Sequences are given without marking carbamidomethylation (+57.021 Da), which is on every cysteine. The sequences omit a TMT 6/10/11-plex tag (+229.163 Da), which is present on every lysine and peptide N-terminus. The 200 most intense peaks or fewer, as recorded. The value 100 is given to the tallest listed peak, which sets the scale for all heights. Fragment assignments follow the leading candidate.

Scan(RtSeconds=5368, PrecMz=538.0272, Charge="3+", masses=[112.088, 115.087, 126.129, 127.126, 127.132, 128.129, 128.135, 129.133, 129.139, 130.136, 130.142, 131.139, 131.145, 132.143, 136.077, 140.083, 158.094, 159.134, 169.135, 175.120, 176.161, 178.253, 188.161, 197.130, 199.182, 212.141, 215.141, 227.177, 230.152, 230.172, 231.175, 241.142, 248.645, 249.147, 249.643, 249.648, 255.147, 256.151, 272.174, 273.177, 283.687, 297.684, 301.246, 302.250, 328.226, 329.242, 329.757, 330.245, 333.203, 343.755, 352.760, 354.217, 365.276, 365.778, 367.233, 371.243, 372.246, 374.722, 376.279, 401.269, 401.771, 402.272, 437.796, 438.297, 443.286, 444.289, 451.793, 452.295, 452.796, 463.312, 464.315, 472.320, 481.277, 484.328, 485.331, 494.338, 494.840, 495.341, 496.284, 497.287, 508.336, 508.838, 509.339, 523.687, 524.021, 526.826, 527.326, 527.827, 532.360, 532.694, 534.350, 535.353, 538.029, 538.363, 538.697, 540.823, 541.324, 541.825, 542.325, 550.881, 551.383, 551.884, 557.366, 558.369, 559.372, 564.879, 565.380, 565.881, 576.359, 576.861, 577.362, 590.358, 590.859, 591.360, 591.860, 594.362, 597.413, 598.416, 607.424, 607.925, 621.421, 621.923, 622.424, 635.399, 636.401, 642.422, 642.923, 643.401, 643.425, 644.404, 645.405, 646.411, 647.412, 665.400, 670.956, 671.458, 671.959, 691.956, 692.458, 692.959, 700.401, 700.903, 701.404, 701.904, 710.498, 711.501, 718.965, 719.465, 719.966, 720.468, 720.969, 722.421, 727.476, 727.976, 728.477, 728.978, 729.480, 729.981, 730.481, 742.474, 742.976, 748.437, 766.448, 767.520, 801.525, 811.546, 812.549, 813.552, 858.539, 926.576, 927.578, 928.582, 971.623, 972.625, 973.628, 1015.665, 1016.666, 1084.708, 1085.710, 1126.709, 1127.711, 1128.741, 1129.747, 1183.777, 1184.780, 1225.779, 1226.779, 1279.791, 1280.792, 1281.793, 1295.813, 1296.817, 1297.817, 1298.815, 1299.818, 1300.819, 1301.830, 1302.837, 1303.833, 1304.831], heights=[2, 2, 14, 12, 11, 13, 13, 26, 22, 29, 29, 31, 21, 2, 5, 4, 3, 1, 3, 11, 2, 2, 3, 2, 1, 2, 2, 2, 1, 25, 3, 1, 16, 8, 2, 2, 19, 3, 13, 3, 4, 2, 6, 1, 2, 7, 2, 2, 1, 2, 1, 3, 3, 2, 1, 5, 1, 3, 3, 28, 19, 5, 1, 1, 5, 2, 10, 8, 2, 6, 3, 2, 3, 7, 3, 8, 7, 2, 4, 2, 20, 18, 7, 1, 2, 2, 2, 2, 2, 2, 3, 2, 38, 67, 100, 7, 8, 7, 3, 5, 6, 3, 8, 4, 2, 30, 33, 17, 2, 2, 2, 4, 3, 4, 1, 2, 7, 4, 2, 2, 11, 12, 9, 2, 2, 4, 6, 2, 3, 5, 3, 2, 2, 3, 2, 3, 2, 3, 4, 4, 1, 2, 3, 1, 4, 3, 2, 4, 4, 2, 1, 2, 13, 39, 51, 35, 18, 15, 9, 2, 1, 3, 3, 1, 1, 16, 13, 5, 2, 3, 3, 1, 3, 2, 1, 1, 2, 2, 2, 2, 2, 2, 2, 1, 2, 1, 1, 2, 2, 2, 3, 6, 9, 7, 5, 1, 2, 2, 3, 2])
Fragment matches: {"175.120": "y1", "272.174": "y2", "371.243": "y3", "484.328": "y4", "597.413": "y5", "710.498": "y6", "811.546": "y7", "926.576": "y8", "642.422": "y9++", "329.242": "b1", "343.755": "b2++", "801.525": "b3", "401.269": "b3++", "451.793": "b4++", "1015.665": "b5", "508.336": "b5++", "1128.741": "b6", "564.879": "b6++", "621.421": "b7++", "670.956": "b8++", "158.094": "y1-NH3", "255.147": "y2-NH3", "354.217": "y3-NH3", "301.246": "a1", "538.029": "prec+++", "328.226": "int(TLL)", "112.088": "imm R-NH3", "230.172": "intact tag", "126.129": "reporter", "127.126": "reporter", "127.132": "reporter", "128.129": "reporter", "128.135": "reporter", "129.133": "reporter", "129.139": "reporter", "130.136": "reporter", "130.142": "reporter", "131.139": "reporter", "131.145": "reporter", "132.143": "reporter isotope", "231.175": "intact tag isotope", "256.151": "y2-NH3 isotope", "273.177": "y2 isotope", "302.250": "a1 isotope", "330.245": "b1 isotope", "372.246": "y3 isotope", "401.771": "b3++ isotope", "402.272": "b3++ 2nd isotope", "452.295": "b4++ isotope", "452.796": "b4++ 2nd isotope", "485.331": "y4 isotope", "508.838": "b5++ isotope", "509.339": "b5++ 2nd isotope", "538.363": "prec+++ isotope", "538.697": "prec+++ 2nd isotope", "565.380": "b6++ isotope", "565.881": "b6++ 2nd isotope", "598.416": "y5 isotope", "621.923": "b7++ isotope", "622.424": "b7++ 2nd isotope", "642.923": "y9++ isotope", "643.425": "y9++ 2nd isotope", "671.458": "b8++ isotope", "671.959": "b8++ 2nd isotope", "711.501": "y6 isotope", "812.549": "y7 isotope", "813.552": "y7 2nd isotope", "927.578": "y8 isotope", "928.582": "y8 2nd isotope", "1016.666": "b5 isotope", "1129.747": "b6 isotope"}
Sequence: VKDTLLIVPR
Match confidence: 0.99
Modifications: only the fixed ones
Elemental formula: C69[13C]8H136N16[15N]2O18
Monoisotopic mass: 1611.0489 Da
Bonds covered: 9 of 9
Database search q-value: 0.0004
Precursor neutral mass: 1611.060 Da
Order taken from the database: none

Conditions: The sample was sourced from Desulfitobacterium hafniense DCB-2. Sample conditions: strain: DCB-2; material: cells; extract: OFF-Gel peptide fraction; fraction: 12. Protease used: trypsin. The peptide ions were fragmented by HCD; the mass spectrometer was Orbitrap Fusion Lumos.